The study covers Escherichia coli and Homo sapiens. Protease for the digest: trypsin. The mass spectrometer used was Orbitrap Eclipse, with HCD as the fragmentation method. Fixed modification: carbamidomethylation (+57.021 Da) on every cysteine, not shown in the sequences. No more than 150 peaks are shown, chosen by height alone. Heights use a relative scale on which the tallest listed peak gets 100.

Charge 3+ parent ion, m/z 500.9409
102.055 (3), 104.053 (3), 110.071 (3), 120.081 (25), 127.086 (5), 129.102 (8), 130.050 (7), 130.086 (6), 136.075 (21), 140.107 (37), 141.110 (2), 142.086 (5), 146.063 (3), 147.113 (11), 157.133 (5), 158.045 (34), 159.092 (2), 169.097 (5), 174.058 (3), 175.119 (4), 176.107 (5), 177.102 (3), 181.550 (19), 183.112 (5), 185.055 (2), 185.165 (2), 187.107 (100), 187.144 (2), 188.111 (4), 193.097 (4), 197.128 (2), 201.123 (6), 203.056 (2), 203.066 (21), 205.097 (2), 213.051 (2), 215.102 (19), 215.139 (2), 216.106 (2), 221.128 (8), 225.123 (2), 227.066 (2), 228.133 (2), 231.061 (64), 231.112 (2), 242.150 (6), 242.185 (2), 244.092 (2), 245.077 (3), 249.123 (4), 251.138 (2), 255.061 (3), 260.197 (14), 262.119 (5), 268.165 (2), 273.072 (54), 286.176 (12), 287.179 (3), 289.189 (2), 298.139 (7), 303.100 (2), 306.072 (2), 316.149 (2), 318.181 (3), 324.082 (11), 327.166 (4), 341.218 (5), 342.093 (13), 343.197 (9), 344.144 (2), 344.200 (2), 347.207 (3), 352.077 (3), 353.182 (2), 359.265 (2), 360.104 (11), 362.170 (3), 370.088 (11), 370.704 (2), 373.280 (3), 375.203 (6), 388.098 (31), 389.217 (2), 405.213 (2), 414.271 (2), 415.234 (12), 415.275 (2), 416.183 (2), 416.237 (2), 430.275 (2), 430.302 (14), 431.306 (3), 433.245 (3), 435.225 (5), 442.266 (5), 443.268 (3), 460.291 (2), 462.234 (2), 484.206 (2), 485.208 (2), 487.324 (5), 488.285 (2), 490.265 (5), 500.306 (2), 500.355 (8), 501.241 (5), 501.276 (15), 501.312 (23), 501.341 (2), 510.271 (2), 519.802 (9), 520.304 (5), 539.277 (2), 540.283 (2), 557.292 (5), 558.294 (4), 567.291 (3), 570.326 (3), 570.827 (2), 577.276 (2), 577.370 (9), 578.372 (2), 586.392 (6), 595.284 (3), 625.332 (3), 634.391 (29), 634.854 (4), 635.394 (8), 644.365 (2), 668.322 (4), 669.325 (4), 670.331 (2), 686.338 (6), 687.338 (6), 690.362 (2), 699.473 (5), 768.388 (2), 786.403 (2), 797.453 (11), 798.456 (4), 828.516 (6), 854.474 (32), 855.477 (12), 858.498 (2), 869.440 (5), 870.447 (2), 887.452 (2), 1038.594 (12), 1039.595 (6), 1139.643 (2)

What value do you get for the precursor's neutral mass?
The neutral mass is 1499.801 Da, from (m/z − 1.00728) × 3.

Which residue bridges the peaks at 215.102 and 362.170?
Gap 147.068: phenylalanine (F), residue mass 147.068.

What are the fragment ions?
120.08 imm(F); 129.10 y1-H2O; 130.09 y1-NH3; 136.08 imm(Y); 147.11 y1; 187.11 a2; 187.14 y3++; 188.11 a2 isotope; 215.10 b2; 216.11 b2 isotope; 242.19 y2-H2O; 260.20 y2; 262.12 int(GFG); 289.19 y5++; 318.18 int(FGL); 343.20 int(TK(+56.03)G); 344.20 int(TK(+56.03)G) isotope; 362.17 b3; 373.28 y3; 375.20 int(GFGL); 405.21 int(K(+56.03)GY); 415.23 int(FTK(+56.03)-H2O); 416.24 int(FTK(+56.03)-H2O) isotope; 430.30 y4; 431.31 y4 isotope; 433.25 int(FTK(+56.03)); 462.23 int(K(+56.03)GYG); 490.27 int(FTK(+56.03)G); 519.80 y9++; 520.30 y9++ isotope; 570.33 y10++; 570.83 y10++ isotope; 577.37 y5; 578.37 y5 isotope; 634.39 y6; 634.85 y11-H2O++; 635.39 y6 isotope; 797.45 y7; 798.46 y7 isotope; 854.47 y8; 855.48 y8 isotope; 1038.59 y9; 1039.60 y9 isotope; 1139.64 y10

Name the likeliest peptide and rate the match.
DVFTK(+56.03)GYGFGLIK
Match probability: 0.90
Alternative assignments: nothing close